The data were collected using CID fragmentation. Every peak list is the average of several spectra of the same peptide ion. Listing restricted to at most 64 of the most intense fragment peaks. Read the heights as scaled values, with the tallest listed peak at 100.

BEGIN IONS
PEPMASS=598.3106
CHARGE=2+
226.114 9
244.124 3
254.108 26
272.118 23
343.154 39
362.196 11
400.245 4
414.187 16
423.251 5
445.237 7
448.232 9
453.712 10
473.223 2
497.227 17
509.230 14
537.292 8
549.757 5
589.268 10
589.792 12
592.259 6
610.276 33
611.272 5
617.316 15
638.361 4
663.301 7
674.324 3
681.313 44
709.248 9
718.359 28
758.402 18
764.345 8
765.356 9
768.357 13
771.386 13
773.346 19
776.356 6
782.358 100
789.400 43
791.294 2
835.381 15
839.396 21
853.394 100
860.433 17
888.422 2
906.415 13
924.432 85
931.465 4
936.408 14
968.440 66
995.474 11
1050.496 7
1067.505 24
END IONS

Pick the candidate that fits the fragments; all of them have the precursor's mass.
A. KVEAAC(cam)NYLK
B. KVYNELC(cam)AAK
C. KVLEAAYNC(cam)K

A, namely KVEAAC(cam)NYLK. Matched b and y ions: 8 for A, 2 for B and 3 for C.

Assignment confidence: 99%
Explained peaks:
- y3, 423.251
- y4, 537.292
- y6, 768.357
- y7, 839.396
- y8, 968.440
- y9, 1067.505
- b7, 773.346
- b8, 936.408
- p-NH3(2+), 589.792